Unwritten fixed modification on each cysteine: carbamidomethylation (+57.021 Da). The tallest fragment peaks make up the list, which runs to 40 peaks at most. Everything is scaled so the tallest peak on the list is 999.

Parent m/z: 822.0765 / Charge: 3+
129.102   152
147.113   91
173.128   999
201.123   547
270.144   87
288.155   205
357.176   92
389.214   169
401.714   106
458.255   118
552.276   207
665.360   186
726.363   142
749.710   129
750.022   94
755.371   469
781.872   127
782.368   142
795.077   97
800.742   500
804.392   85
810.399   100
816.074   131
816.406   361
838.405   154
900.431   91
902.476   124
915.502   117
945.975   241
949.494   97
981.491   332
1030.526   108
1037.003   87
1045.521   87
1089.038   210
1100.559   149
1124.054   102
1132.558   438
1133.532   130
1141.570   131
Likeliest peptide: SLSSQASKLGEQM[Oxidation]ADLHLYNQK
Chance of being right: 99%
PTMs: oxidation on M13
Elemental formula: C104H170N30O37S
Monoisotopic mass: 2463.2064 Da
Error: +0.5 ppm
Share of listed intensity explained: 89%
Backbone bonds with an ion: 14 of 21
From protein: Fructosamine-3-kinase (FN3K, Q9H479)
Residues: 95-116
Organism: Homo sapiens
Order not fixed by the main ion series: S1-L2, S7-K8, G10-A14, N20-Q21
Fragment annotation:
129.102: y1-H2O
147.113: y1
173.128: a2
201.123: b2
270.144: b3-H2O
288.155: b3
357.176: b4-H2O
389.214: y3
401.714: y6++
458.255: y7++
552.276: y4
665.360: y5
726.363: y19+++
755.371: y20+++
781.872: y13++
782.368: y13++ isotope
800.742: precursor-CH4SO+++
816.074: precursor-H2O+++
816.406: precursor-NH3+++
838.405: y14++
900.431: b17++
915.502: y7
945.975: y16++
949.494: y17-CH4SO++
981.491: y17++
1030.526: y8
1037.003: y18-NH3++
1045.521: y18++
1089.038: y19++
1100.559: y20-CH4SO++
1124.054: y20-NH3++
1132.558: y20++

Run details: The sample originates from Homo sapiens. Recorded for this sample: material: cultured breast cancer cells. Digestion of the proteins employed trypsin. Peptides were fragmented with HCD.